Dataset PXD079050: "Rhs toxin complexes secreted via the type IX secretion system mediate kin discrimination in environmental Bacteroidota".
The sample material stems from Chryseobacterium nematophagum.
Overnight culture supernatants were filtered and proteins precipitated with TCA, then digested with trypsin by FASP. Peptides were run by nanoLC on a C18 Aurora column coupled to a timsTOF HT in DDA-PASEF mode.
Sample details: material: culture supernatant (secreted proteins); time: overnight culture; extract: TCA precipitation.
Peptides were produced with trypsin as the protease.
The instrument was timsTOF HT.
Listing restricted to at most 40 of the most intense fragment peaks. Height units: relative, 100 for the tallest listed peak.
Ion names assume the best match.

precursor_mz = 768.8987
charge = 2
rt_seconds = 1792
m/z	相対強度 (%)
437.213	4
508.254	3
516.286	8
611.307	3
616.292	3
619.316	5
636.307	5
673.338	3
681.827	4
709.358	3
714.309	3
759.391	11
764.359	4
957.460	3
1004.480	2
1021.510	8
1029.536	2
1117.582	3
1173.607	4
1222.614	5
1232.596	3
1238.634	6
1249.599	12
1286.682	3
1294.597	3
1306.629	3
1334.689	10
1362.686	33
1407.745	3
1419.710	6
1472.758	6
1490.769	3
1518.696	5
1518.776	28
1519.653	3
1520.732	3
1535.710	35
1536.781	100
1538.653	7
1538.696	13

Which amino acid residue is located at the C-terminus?
Valine (V).

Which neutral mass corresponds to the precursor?
M = (m/z − 1.00728) × 2 = 1535.783 Da.

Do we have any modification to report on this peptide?
No, nothing to report.

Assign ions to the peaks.
* 516.29 = y5
* 1029.54 = y9
* 619.32 = y11(2+) +HA
* 1407.75 = y13 +GI
* 437.21 = b4
* 508.25 = b5 +A
* 636.31 = b6 +Q
* 764.36 = b7 +Q
* 1021.51 = b9 +KE
* 1249.60 = b11 +PM
* 1362.69 = b12 +I
* 1419.71 = b13 +G
* 1004.48 = b9-NH3
* 1232.60 = b11-NH3
* 616.29 = b11-H2O(2+)
* 673.34 = b12-NH3(2+)
* 1334.69 = a12
* 1536.78 = precursor

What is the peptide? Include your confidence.
EGIHAQQKEPMIGV (secure, 99%)

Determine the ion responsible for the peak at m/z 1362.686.
That peak, m/z 1362.686, is b12: the first 12 residues (EGIHAQQKEPMI), charge 1+.

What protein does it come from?
Alpha-S1-casein (CSN1S1, P02662, Bos taurus), residues 140 to 153.

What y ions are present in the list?
y5, y9, y11 and y13.